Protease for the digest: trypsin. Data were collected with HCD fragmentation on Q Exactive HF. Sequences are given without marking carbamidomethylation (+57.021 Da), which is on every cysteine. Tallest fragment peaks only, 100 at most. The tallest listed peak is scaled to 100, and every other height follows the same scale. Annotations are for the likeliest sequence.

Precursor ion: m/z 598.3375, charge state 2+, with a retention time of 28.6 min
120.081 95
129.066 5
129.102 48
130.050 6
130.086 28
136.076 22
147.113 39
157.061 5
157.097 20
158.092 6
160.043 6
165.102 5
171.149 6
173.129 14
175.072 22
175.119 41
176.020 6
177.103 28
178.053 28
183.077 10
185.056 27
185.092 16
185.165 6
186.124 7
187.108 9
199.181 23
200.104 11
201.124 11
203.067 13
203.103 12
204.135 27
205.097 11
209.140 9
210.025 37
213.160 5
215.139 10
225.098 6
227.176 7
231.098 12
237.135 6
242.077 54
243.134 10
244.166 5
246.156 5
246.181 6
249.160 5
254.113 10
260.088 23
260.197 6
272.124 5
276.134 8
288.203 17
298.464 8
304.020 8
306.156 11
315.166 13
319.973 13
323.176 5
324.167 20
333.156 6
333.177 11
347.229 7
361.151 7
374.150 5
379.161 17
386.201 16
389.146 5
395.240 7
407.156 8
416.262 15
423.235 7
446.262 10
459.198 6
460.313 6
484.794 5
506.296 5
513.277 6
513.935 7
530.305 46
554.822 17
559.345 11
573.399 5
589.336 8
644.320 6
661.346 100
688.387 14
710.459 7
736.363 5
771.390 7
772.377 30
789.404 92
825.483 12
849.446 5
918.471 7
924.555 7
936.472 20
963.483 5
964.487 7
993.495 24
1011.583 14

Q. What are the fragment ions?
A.
- 129.102: y1-H2O
- 130.086: y1-NH3
- 147.113: y1
- 157.097: a2
- 185.092: b2
- 254.113: b3-H2O
- 260.197: y2
- 272.124: b3
- 347.229: y3
- 460.313: y4
- 506.296: y9++
- 554.822: y10++
- 573.399: y5
- 589.336: precursor-H2O++
- 710.459: y6
- 736.363: b7
- 825.483: y7
- 849.446: b8
- 918.471: b9-H2O
- 924.555: y8
- 936.472: b9
- 1011.583: y9

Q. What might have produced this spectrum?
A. SPSVDHLLSIK
Posterior probability: 0.99